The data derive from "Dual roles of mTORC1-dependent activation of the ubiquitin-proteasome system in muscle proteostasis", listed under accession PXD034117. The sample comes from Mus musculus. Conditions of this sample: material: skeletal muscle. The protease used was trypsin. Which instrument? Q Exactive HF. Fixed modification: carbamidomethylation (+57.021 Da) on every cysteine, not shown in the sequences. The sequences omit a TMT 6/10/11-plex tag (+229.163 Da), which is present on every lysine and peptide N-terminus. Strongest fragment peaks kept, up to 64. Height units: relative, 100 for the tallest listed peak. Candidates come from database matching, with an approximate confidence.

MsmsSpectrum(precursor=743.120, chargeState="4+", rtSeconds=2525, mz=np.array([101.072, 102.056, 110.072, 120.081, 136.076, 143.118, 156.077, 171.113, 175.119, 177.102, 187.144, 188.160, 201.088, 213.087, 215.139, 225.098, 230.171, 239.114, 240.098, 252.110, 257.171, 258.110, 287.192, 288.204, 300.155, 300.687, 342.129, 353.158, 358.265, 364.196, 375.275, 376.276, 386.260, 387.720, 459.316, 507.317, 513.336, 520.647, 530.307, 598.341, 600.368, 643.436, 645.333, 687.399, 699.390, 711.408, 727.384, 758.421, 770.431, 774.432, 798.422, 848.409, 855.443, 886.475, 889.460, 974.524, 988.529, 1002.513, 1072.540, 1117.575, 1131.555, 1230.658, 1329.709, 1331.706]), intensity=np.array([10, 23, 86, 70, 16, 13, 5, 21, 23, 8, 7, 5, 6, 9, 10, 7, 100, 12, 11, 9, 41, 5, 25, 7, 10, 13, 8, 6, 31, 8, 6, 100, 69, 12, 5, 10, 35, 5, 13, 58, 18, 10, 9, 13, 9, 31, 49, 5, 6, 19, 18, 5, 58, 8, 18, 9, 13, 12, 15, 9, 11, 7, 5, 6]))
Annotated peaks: 376.276 [y1], 230.171 [cleaved tag], 110.072 [imm(H)], 120.081 [imm(F)], 386.260 [b2], 598.341 [b4], 855.443 [b7], 727.384 [b5], 257.171 [y2++], 513.336 [y2], 358.265 [a2], 287.192 [b1], 102.056 [imm(E)], 774.432 [y5], 600.368 [y3], 889.460 [y6], 798.422 [b6], 687.399 [y4], 300.687 [y3++], 988.529 [y7], 387.720 [y5++], 239.114 [internal HT], 1002.513 [b8], 240.098 [internal EQ-H2O], 1131.555 [b9], 215.139 [internal TL], 101.072 [imm(Q)], 699.390 [a5], 213.087 [internal PD], 1117.575 [y8], 252.110 [internal NH], 342.129 [internal PDE], 1230.658 [y9], 187.144 [internal TL-CO], 225.098 [internal SH], 353.158 [internal NHT], 201.088 [internal EA], 770.431 [a6], 1331.706 [y10], 258.110 [internal EQ]
Match: GVPDEAGFEQQNHTLEVDSSSHK, good, 90%
Formula: C121[13C]8H199N33[15N]2O45
Calculated monoisotopic mass: 2968.4568 Da
Bond coverage: 18 of 22
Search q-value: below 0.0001
Protein match: Caspase-8 (Casp8, O89110)
Residues: 370-392
Taxon: Mus musculus
Observed mass: 2968.451 Da
Stretches of unproven order: P3-D4, Q10-H13